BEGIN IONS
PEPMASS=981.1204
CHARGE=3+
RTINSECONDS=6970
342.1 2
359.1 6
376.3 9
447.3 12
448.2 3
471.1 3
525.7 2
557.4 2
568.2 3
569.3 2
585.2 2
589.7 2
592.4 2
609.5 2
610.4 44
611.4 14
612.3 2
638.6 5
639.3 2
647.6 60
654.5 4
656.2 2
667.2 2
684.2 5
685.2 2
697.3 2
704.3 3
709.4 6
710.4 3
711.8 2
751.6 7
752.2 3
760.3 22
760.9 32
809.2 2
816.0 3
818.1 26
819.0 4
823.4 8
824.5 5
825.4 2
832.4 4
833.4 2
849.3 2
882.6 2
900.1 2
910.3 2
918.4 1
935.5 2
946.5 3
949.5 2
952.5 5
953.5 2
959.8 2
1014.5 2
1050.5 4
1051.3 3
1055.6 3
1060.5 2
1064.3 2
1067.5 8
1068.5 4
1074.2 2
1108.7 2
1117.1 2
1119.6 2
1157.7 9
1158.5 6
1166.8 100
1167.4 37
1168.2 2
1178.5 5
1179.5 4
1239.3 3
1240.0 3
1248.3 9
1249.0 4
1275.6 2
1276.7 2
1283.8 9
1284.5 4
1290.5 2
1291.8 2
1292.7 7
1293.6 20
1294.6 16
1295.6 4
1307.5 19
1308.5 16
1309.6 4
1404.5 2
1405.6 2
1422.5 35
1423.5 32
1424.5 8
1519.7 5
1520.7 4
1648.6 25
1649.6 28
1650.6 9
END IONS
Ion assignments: 376.3 (y1 +K(tmt)) | 447.3 (y2 +A) | 610.4 (y3 +Y) | 709.4 (y4 +V) | 823.4 (y5 +N) | 952.5 (y6 +E) | 1067.5 (y7 +D) | 1293.6 (y9 +PE) | 647.6 (y9(2+)) | 818.1 (y12(2+) +DPE) | 946.5 (y14(2+) +QE) | 1055.6 (y15(2+) +W(diox)) | 359.1 (b1 +(tmt)-E) | 557.4 (b3 +PT) | 704.3 (b4 +M(ox)) | 832.4 (b5 +Q) | 1307.5 (b8 +W(diox)QE) | 1422.5 (b9 +D) | 1648.6 (b11 +PE) | 1166.8 (b17(2+)) | 1248.3 (b18(2+) +Y) | 1283.8 (b19(2+) +A) | 935.5 (y6-NH3) | 1157.7 (b17-H2O(2+)) | 760.3 (y11(2+) or b10(2+)) | 448.2 (y2 isotope) | 611.4 (y3 isotope) | 710.4 (y4 isotope) | 824.5 (y5 isotope) | 833.4 (b5 isotope) | 953.5 (y6 isotope) | 1068.5 (y7 isotope) | 1294.6 (y9 isotope) | 1308.5 (b8 isotope) | 1423.5 (b9 isotope) | 1649.6 (b11 isotope)
Leading candidate: (tmt)-EPTM(ox)QW(diox)QEDPEPEDENVYAK(tmt)
How sure: 0.85
Other contenders: (tmt)-EP(ox)TMQW(diox)QEDPEPEDENVYAK(tmt), probability 0.05
Mass error: +0.6 ppm
Intensity explained: 70%
Backbone bonds with an ion: 15 of 19
Neutral mass: 2940.339 Da

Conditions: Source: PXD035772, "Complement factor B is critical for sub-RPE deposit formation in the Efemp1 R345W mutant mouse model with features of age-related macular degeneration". The sample was obtained from Mus musculus. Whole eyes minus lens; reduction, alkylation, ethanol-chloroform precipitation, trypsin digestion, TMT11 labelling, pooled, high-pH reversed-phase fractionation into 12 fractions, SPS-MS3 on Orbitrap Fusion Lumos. Protein cleavage by trypsin. These are CID spectra acquired on Orbitrap Fusion Lumos. The fragment scans are low resolution (about ±0.5 m/z).